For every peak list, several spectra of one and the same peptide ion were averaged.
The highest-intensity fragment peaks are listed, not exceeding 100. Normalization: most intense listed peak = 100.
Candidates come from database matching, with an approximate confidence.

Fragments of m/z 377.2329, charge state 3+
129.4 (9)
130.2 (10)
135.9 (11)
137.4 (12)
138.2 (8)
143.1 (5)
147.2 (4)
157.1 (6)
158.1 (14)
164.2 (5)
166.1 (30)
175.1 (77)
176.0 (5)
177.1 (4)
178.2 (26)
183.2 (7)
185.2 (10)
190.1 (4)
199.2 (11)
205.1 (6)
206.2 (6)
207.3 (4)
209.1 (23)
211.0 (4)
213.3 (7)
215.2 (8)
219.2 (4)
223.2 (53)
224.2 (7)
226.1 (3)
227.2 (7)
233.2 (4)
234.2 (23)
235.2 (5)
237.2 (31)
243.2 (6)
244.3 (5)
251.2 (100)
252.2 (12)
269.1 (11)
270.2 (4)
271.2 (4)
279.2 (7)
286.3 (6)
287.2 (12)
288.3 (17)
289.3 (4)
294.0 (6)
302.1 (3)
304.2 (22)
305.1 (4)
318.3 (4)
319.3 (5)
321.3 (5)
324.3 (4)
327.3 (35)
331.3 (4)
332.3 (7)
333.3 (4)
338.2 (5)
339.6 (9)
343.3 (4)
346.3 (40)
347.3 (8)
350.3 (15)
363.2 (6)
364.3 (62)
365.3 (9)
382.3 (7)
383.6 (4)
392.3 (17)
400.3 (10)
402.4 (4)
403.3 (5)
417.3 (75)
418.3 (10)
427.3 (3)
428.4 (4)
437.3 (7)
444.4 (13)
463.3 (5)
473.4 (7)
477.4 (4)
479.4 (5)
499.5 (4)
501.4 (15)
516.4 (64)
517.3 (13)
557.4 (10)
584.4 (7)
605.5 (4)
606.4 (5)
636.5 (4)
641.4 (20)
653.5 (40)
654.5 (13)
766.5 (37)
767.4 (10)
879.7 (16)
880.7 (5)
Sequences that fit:
1. IHLIHVLER - secure
PTMs: none
Elemental formula: C52H88N16O12
Calculated monoisotopic mass: 1128.6768 Da
Share of listed intensity explained: 54%
Residues whose order the peaks leave open: none
Ion assignments: 175.1 -> y1; 304.2 -> y2; 417.3 -> y3; 516.4 -> y4; 653.5 -> y5; 327.3 -> y5^2; 766.5 -> y6; 879.7 -> y7; 339.6 -> y8^3; 251.2 -> b2; 364.3 -> b3; 477.4 -> b4; 157.1 -> y1-H2O; 287.2 -> y2-NH3; 400.3 -> y3-NH3; 233.2 -> b2-H2O; 346.3 -> b3-H2O; 223.2 -> a2; 365.3 -> b3 M+1; 418.3 -> y3 M+1; 517.3 -> y4 M+1; 654.5 -> y5 M+1; 767.4 -> y6 M+1; 880.7 -> y7 M+1

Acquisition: organism=Zea mays. The technique used to fragment the peptides was HCD. Expect fragment mass errors of up to 0.5 m/z.